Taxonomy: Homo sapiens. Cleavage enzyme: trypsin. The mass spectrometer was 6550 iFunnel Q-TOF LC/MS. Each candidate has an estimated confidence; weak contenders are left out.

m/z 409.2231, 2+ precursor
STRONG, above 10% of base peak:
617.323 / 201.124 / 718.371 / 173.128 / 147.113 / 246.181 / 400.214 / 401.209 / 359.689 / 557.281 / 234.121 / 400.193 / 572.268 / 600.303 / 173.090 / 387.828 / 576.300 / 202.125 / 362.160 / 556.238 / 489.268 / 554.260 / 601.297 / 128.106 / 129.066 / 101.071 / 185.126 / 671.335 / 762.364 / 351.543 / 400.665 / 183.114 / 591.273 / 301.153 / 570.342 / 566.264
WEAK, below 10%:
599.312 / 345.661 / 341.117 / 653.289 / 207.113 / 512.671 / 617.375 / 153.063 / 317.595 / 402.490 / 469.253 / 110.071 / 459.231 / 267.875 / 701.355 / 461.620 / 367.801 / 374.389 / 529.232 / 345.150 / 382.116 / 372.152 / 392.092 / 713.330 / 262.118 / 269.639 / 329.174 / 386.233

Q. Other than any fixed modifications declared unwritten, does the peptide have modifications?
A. The answer is no.

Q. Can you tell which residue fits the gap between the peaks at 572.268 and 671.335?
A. Subtraction gives 99.067, which matches the residue mass of valine (V) (99.068).

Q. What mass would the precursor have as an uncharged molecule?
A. Taking the proton mass 1.00728 off the m/z and then multiplying by 2 gives 816.432 Da.

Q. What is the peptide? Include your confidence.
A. VTQQDVK (prob. 98%)

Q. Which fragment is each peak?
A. 101.071 is imm(Q); 147.113 is y1; 173.128 is a2; 183.114 is b2-18; 201.124 is b2; 246.181 is y2; 359.689 is y6^2+; 372.152 is int. QQD; 400.214 is precursor-18^2+; 489.268 is y4; 554.260 is b5-18; 572.268 is b5; 599.312 is y5-18; 600.303 is y5-17; 617.323 is y5; 671.335 is b6; 701.355 is y6-17; 718.371 is y6

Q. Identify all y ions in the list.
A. y1, y2, y4, y5 and y6.

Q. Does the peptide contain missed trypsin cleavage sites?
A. The peptide contains none.

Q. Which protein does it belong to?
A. Radixin (RDX, P35241), residues 65 to 71.